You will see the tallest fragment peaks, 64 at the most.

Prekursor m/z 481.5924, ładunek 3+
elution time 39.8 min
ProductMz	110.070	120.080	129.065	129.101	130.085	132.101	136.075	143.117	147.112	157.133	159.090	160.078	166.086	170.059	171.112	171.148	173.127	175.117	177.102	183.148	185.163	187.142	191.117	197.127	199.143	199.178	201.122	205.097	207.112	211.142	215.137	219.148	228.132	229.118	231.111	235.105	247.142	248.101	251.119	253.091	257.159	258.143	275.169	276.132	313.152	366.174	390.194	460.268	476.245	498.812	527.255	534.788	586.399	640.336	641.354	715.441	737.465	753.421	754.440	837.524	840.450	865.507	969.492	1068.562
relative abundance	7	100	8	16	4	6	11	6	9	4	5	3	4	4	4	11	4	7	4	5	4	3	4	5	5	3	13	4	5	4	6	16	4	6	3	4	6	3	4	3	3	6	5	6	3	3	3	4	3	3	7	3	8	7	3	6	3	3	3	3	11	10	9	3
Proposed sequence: GAFVVESILHDQK, very strong
Modifications: none
Theoretical neutral mass: 1441.7565 Da
Error: -0.8 ppm
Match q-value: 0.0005
Specificity: one end was not made by the enzyme
Order not fixed by the main ion series: G1-A2
Marked peaks:
147.112 → y(1)
275.169 → y(2)
390.194 → y(3)
527.255 → y(4)
640.336 → y(5)
753.421 → y(6)
840.450 → y(7)
969.492 → y(8)
1068.562 → y(9)
534.788 → y(9)++
129.065 → b(2)
276.132 → b(3)
129.101 → y(1)-H2O
130.085 → y(1)-NH3
257.159 → y(2)-H2O
258.143 → y(2)-NH3
476.245 → y(8)-H2O++
171.148 → int. VV-CO
173.127 → int. SI-CO
199.143 → int. VV
201.122 → int. SI
219.148 → int. FV-CO
229.118 → int. VE
247.142 → int. FV
253.091 → int. HD
366.174 → int. LHD
110.070 → imm. H
120.080 → imm. F

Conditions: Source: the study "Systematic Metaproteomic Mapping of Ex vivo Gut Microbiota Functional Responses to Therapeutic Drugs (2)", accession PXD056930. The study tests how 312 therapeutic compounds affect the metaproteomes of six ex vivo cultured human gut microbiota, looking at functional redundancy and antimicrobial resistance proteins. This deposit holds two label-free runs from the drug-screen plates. Experimental condition: organism: human gut metagenome; material: feces (ex vivo cultured gut microbiota). Proteins were subjected to digestion with trypsin. Instrument: Orbitrap Exploris 480, HCD.